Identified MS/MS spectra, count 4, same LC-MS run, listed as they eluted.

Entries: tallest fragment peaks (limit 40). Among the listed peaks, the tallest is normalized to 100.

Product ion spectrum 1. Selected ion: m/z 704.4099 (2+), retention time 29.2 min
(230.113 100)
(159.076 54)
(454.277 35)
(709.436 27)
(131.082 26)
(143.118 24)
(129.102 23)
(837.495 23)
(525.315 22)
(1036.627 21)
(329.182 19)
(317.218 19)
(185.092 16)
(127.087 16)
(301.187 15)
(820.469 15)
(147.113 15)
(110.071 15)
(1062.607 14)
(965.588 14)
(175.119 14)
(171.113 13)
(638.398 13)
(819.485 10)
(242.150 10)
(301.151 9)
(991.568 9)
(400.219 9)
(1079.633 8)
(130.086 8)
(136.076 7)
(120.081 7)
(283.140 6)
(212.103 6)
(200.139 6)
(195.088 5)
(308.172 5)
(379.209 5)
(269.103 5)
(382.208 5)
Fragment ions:
| m/z | ion |
|---|---|
| 147.113 | y1 +K |
| 317.218 | y3 +GL |
| 454.277 | y4 +H |
| 525.315 | y5 +A |
| 638.398 | y6 +L |
| 709.436 | y7 +A |
| 837.495 | y8 +Q |
| 1079.633 | y10 +AK[+43.0058] |
| 159.076 | b2 +SA |
| 230.113 | b3 +A |
| 329.182 | b4 +V |
| 400.219 | b5 +A |
| 129.102 | y1-H2O |
| 130.086 | y1-NH3 |
| 820.469 | y8-NH3 |
| 991.568 | y9-NH3 |
| 1062.607 | y10-NH3 |
| 212.103 | b3-H2O |
| 382.208 | b5-H2O |
| 131.082 | a2 |
| 301.187 | a4 |
| 143.118 | internal-AV-CO |
| 171.113 | internal-AV |
| 195.088 | internal-HG |
| 242.150 | internal-AAV |
| 308.172 | internal-HGL |
| 379.209 | internal-LAHG |
| 110.071 | H immonium |
Best hit: SAAVAK[+43.0058]QALAHGLK (confidence 99%)
PTMs: carbamylation on K6; Calculated monoisotopic mass: 1406.7994 Da; Explained intensity: 80%; Protein's organism: Homo sapiens; Neutral mass: 1406.805 Da

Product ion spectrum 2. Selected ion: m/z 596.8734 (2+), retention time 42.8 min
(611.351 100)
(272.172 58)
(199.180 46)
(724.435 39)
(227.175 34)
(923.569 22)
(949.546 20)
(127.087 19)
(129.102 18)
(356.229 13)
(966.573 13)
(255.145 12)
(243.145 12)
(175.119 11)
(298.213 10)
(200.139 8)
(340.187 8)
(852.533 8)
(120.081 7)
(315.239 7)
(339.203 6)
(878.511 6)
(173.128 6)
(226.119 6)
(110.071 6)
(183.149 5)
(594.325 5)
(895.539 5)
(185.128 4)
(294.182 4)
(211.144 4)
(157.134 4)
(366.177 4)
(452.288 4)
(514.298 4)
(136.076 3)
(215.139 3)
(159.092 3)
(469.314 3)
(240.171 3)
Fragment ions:
| m/z | ion |
|---|---|
| 175.119 | y1 +R |
| 272.172 | y2 +P |
| 514.298 | y4 +IE |
| 611.351 | y5 +P |
| 724.435 | y6 +L |
| 895.539 | y7 +K[+43.0058] |
| 966.573 | y8 +A |
| 227.175 | b2 +IL |
| 298.213 | b3 +A |
| 469.314 | b4 +K[+43.0058] |
| 255.145 | y2-NH3 |
| 594.325 | y5-NH3 |
| 878.511 | y7-NH3 |
| 949.546 | y8-NH3 |
| 452.288 | b4-NH3 |
| 199.180 | a2 |
| 157.134 | internal-LA-CO |
| 183.149 | internal-LP-CO |
| 185.128 | internal-LA |
| 211.144 | internal-LP |
| 243.145 | internal-AK[+43.0058] |
| 340.187 | internal-PIE |
| 356.229 | internal-LAK[+43.0058] |
Best hit: ILAK[+43.0058]LPIEPR (confidence 98%)
PTMs: carbamylation on K4; Calculated monoisotopic mass: 1191.7339 Da; Explained intensity: 76%; Protein's organism: Homo sapiens; Neutral mass: 1191.732 Da

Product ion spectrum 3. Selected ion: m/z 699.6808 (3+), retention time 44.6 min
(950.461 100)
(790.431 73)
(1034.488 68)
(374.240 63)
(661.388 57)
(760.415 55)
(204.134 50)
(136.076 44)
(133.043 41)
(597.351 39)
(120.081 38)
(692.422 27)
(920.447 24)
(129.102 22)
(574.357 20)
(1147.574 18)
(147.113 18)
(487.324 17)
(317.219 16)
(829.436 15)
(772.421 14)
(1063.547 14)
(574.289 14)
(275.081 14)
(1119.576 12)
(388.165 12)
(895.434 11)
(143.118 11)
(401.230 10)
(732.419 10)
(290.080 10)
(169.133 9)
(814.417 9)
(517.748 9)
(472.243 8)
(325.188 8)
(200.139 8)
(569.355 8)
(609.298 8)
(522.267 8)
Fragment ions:
| m/z | ion |
|---|---|
| 147.113 | y1 +K |
| 204.134 | y2 +G |
| 317.219 | y3 +L |
| 374.240 | y4 +G |
| 487.324 | y5 +I |
| 574.357 | y6 +S |
| 661.388 | y7 +S |
| 790.431 | y8 +E |
| 950.461 | y9 +C[+57.0215] |
| 1063.547 | y10 +L |
| 401.230 | b3 +FPR |
| 597.351 | b5 +PV |
| 760.415 | b6 +Y |
| 920.447 | b7 +C[+57.0215] |
| 1034.488 | b8 +N |
| 517.748 | b8++ |
| 1147.574 | b9 +L |
| 574.289 | b9++ |
| 129.102 | y1-H2O |
| 772.421 | y8-H2O |
| 569.355 | a5 |
| 732.419 | a6 |
| 1119.576 | a9 |
| 275.081 | internal-C[+57.0215]N |
| 290.080 | internal-C[+57.0215]E |
| 388.165 | internal-C[+57.0215]NL |
| 120.081 | F immonium |
| 133.043 | C(cam) immonium |
| 136.076 | Y immonium |
Best hit: FPRPVYC[+57.0215]NLC[+57.0215]ESSIGLGK (confidence 99%)
PTMs: carbamidomethylation on C7 and carbamidomethylation on C10; Calculated monoisotopic mass: 2096.0183 Da; Explained intensity: 88%; Protein's organism: Homo sapiens; Neutral mass: 2096.021 Da

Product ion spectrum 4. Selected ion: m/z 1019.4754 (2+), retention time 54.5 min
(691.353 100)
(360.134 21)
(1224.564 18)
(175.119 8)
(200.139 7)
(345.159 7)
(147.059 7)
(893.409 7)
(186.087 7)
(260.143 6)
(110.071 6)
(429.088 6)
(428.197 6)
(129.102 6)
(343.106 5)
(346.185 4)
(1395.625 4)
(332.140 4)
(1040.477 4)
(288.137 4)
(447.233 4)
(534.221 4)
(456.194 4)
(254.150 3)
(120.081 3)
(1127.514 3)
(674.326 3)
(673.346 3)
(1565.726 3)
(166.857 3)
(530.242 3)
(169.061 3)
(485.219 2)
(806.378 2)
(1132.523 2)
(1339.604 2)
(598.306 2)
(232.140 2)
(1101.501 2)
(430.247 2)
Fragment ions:
| m/z | ion |
|---|---|
| 175.119 | y1 +R |
| 232.140 | y2 +G |
| 346.185 | y4 +GG |
| 447.233 | y5 +T |
| 691.353 | y7 +PF |
| 806.378 | y8 +D |
| 893.409 | y9 +S |
| 1040.477 | y10 +F |
| 1127.514 | y11 +S |
| 1224.564 | y12 +P |
| 1395.625 | y14 +GN |
| 1565.726 | y16 +GL |
| 360.134 | b3 +[+43.0058]-GQM |
| 530.242 | b5 +LG |
| 673.346 | y7-H2O |
| 674.326 | y7-NH3 |
| 343.106 | b3-NH3 |
| 456.194 | b4-NH3 |
| 332.140 | a3 |
| 534.221 | internal-PSFSD |
| 120.081 | F immonium |
Best hit: [+43.0058]-GQMLGLGNPSFSDPFTGGGR (confidence 99%)
PTMs: carbamylation on the N-terminus; Calculated monoisotopic mass: 2036.9374 Da; Explained intensity: 71%; Protein's organism: Homo sapiens; Neutral mass: 2036.936 Da

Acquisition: In terms of species, the sample is from Homo sapiens. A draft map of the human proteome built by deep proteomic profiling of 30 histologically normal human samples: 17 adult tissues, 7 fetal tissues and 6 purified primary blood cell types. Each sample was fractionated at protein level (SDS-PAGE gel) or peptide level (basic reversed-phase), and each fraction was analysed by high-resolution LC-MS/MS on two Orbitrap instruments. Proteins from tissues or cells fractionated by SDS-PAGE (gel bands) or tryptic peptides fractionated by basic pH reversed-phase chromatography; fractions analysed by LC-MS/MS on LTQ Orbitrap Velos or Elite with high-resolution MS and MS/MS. Sample conditions: clinical group: histologically normal; time: adult; material: CD4+ T cells; extract: SDS-PAGE gel protein fractionation; method: gel fractionation, LTQ Orbitrap Velos; fraction: 32. Proteolytic enzyme: trypsin. Peptides were fragmented with HCD.